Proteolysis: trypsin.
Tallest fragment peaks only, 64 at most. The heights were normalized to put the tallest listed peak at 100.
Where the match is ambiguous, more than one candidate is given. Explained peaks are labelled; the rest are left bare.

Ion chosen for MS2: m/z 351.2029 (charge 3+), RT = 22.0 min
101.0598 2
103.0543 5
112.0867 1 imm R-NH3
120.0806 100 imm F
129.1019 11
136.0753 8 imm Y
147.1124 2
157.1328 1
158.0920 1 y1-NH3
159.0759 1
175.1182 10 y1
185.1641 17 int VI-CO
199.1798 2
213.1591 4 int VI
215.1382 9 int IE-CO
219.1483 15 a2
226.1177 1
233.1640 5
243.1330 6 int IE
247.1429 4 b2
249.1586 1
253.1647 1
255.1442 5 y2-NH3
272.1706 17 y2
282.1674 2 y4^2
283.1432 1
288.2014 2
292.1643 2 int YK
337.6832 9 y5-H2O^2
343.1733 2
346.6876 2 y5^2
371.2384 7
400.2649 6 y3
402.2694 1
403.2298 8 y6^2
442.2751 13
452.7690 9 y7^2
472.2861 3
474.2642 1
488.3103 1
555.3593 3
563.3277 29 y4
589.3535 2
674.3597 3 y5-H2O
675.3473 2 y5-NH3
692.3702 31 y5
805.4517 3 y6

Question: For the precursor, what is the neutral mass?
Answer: That works out to 1050.587 Da: (m/z − 1.00728) × 3.

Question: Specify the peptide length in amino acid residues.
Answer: Peptide length = 8 residues.

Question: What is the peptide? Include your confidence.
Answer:
1) FVIEYKPR (confidence 0.99)

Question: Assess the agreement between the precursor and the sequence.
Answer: That is an error of +0.6 ppm, since the calculated m/z is 351.2027.

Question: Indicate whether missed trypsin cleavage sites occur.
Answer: No missed sites.

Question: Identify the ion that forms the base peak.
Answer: m/z 120.0806 corresponds to imm F, i.e. the immonium ion of phenylalanine.